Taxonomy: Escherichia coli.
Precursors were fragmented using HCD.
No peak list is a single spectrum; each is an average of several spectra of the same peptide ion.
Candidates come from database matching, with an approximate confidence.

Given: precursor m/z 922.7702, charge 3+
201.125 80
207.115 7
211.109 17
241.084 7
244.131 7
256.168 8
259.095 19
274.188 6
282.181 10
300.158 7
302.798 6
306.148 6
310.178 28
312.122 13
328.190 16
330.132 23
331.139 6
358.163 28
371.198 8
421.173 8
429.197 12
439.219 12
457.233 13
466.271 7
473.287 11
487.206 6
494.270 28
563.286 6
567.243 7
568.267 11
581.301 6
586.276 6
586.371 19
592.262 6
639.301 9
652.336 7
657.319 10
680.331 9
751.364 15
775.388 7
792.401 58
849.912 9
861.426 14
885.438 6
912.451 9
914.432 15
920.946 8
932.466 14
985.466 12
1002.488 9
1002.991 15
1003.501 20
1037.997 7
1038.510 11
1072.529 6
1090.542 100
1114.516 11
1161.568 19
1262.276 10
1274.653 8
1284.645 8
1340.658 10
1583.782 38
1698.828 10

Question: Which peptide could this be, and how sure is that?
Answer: EVVEEAYAA[+42.0470]DPEM[+15.9949]IASAAC[+57.0215]DIQAVR 0.98

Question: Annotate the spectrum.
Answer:
y2	274.188
y4	473.287
y5	586.371
y7	861.426
y8	932.466
y9	1003.501
y10	1090.542
y11	1161.568
y11 2+	581.301
y12	1274.653
b3	328.190
b4	457.233
b5	586.276
b6	657.319
y10-H2O	1072.529
y15-CH4SO	1583.782
y16-CH4SO	1698.828
b2-H2O	211.109
b3-H2O	310.178
b4-H2O	439.219
b5-H2O	568.267
b6-H2O	639.301
a2	201.125
int EE-H2O	241.084
int EE	259.095
int AA[+42.0470]D	300.158
int AYA	306.148
int EEA-H2O	312.122
int EEA	330.132
int VEE	358.163
int VEEA	429.197
int EEA iso1	331.139

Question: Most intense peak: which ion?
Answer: Ion y10 is the peak at m/z 1090.542: the last 10 residues (SAACDIQAVR), charge 1+.

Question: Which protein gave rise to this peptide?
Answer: Serine acetyltransferase (cysE, P0A9D4), residues 65 to 89.

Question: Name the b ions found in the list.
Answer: b3, b4, b5 and b6.